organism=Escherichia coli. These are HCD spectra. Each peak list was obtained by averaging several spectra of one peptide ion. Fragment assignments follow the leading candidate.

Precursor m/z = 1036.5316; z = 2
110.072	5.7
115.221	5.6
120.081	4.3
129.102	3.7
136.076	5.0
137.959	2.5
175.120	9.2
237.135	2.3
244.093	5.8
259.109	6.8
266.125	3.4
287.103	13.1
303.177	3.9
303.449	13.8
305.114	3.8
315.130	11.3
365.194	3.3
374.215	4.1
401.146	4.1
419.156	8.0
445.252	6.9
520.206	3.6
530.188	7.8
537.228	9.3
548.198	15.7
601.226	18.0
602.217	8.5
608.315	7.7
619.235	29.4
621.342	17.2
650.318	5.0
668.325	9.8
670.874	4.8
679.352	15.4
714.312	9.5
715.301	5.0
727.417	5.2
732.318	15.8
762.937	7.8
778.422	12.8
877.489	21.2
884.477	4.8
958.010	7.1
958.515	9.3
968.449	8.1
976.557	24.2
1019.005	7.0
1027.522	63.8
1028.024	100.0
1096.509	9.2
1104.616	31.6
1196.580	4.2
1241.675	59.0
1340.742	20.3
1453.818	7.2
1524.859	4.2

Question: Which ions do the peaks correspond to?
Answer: 110.072 -> Imm-H, 120.081 -> Imm-F, 136.076 -> Imm-Y, 175.120 -> y1, 237.135 -> int. VH, 244.093 -> int. NE, 266.125 -> int. HQ, 287.103 -> b2-H2O, 303.177 -> y3, 305.114 -> b2, 315.130 -> int. NEA, 365.194 -> int. VHQ, 374.215 -> y4, 401.146 -> b3-H2O, 419.156 -> b3, 445.252 -> y5, 520.206 -> a4, 530.188 -> b4-H2O, 548.198 -> b4, 601.226 -> b5-H2O, 608.315 -> y6, 619.235 -> b5, 621.342 -> y12^2, 670.874 -> y13^2, 679.352 -> y7, 714.312 -> b6-H2O, 727.417 -> y14^2, 732.318 -> b6, 762.937 -> y15^2, 778.422 -> y8, 877.489 -> y9, 884.477 -> y17^2, 958.010 -> y18^2, 958.515 -> y18^2 M+1, 968.449 -> b8, 976.557 -> y10, 1027.522 -> p-H2O^2, 1028.024 -> p-NH3^2, 1096.509 -> b9, 1104.616 -> y11, 1241.675 -> y12, 1340.742 -> y13, 1453.818 -> y14, 1524.859 -> y15

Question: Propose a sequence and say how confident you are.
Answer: [+42.0106]-DFNEALVHQVVVAYAAGAR
Probability correct: 99%

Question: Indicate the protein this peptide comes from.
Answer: Large ribosomal subunit protein uL4 (rplD, P60723), residues 22 to 40.

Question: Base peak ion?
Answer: Peak at m/z 1028.024, assigned p-NH3^2: the whole peptide after loss of ammonia.